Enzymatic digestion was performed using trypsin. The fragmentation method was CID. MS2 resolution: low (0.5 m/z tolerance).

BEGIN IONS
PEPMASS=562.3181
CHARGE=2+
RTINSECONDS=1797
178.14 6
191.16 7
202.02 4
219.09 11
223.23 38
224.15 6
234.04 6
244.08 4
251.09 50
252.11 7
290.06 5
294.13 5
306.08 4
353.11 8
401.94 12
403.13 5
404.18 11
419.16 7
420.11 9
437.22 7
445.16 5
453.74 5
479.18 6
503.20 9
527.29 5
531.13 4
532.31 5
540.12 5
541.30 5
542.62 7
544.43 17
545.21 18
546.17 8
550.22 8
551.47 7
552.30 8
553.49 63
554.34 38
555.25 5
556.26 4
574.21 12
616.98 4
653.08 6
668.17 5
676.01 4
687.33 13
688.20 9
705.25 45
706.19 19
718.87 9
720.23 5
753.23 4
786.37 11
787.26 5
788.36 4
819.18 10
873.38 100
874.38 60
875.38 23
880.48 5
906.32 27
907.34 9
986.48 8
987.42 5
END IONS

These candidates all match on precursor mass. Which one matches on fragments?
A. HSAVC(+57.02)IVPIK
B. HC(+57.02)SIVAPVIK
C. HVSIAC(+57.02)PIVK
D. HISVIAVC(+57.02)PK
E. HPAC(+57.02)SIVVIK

D fits best. Matched fragment ions of the b and y series: 3 for A, 3 for B, 4 for C, 13 for D and 4 for E.

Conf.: firm
Fragment assignments:
223.23	a2
244.08	y2
251.09	b2
404.18	y3
419.16	b4-18
437.22	b4
503.20	y4
532.31	b5-18
550.22	b5
553.49	precursor-18^2
574.21	y5
687.33	y6
720.23	b7
786.37	y7
787.26	y7 isotope
873.38	y8
874.38	y8 isotope
880.48	b8
986.48	y9
987.42	y9 isotope